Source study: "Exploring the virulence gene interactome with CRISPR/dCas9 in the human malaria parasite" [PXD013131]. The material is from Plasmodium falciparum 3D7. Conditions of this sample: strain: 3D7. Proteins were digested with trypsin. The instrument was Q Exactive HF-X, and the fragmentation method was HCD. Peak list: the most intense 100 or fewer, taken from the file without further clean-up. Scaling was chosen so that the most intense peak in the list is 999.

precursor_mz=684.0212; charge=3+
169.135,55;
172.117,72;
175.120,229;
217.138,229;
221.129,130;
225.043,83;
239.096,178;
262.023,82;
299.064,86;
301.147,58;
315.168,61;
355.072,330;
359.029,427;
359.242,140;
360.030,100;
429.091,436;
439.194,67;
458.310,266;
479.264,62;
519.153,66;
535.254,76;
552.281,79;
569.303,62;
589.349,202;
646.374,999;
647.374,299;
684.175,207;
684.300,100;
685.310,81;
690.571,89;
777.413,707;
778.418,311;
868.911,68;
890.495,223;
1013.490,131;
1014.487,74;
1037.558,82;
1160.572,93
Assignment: LNGGNIIDSEFLMGMVIAR (prob. 99%)
PTMs: none; Monoisotopic mass: 2049.0387 Da; Intensity explained: 56%; Protein match: T-complex protein 1 subunit theta (PF3D7_0214000, O96220); Protein's organism: Plasmodium falciparum; Precursor neutral mass: 2049.042 Da
Annotation:
- 175.120: y1
- 359.242: y3
- 439.194: b5-17
- 458.310: y4
- 552.281: b6-17
- 569.303: b6
- 589.349: y5
- 646.374: y6
- 647.374: y6 13C
- 777.413: y7
- 778.418: y7 13C
- 890.495: y8
- 1013.490: b10
- 1014.487: b10 13C
- 1037.558: y9
- 1160.572: b11